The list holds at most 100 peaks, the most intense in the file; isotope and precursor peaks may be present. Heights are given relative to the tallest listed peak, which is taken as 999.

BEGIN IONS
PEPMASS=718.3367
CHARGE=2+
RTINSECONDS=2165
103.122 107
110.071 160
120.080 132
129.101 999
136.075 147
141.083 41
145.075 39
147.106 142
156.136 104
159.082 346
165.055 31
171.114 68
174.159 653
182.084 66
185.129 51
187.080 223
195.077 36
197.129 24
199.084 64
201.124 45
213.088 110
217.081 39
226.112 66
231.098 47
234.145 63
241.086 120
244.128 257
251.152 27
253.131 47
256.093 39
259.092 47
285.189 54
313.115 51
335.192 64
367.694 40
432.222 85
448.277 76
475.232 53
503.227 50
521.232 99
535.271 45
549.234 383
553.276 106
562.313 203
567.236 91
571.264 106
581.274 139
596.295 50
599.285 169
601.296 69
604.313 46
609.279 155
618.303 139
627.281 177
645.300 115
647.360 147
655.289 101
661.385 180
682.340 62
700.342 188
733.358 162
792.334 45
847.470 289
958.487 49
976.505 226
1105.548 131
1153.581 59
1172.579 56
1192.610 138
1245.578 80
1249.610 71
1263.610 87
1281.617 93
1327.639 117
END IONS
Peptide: DAGSEEWVNLTSK, 99%
Molecular formula: C61H94N16O24 | Theoretical neutral mass: 1434.6627 Da | Precursor error: -2.7 ppm | Bonds covered: 9 of 12 | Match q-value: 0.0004 | Order not shown by the fragments: D1-A2, G3-S4, S12-K13
Peak annotations: 129.101 y1-H2O | 234.145 y2 | 313.115 b4-H2O | 335.192 y3 | 448.277 y4 | 553.276 y9^2 | 562.313 y5 | 661.385 y6 | 847.470 y7 | 958.487 y8-H2O | 976.505 y8 | 1105.548 y9 | 1249.610 y11

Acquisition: The peptides result from digestion with trypsin.